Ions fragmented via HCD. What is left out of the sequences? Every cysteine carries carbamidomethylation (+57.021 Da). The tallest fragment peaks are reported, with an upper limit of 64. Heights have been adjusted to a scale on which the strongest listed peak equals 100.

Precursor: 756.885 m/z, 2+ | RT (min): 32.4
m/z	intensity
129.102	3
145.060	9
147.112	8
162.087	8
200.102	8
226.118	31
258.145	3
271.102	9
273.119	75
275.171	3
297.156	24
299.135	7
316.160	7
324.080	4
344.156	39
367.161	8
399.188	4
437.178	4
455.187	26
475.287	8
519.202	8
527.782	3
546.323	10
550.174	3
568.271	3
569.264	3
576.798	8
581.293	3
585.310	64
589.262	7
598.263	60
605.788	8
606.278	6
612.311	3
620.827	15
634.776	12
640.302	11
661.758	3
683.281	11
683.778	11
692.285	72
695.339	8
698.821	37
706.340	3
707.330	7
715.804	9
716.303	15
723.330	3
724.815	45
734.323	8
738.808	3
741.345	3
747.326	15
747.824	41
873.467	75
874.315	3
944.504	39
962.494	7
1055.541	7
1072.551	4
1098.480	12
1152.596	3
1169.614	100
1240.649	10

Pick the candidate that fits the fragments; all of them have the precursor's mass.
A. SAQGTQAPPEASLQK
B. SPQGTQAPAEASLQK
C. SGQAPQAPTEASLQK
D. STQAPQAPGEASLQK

SGQAPQAPTEASLQK, choice C. Matching b and y ions: 8 for A, 4 for B, 16 for C and 4 for D.

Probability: 99%
Annotated peaks: 129.10 y1-H2O+, 145.06 b2+, 147.11 y1+, 200.10 int. QA, 226.12 int. PQ, 258.15 y2-NH3+, 273.12 b3+, 275.17 y2+, 297.16 int. QAP, 316.16 a4+, 344.16 b4+, 399.19 int. APTE, 475.29 y4+, 527.78 y10-H2O++, 546.32 y5+, 569.26 b6+, 576.80 y11-NH3++, 585.31 y11++, 612.31 y12-NH3++, 620.83 y12++, 640.30 b7+, 873.47 y8+, 944.50 y9+, 1055.54 y10-NH3+, 1072.55 y10+, 1152.60 y11-NH3+, 1169.61 y11+, 1240.65 y12+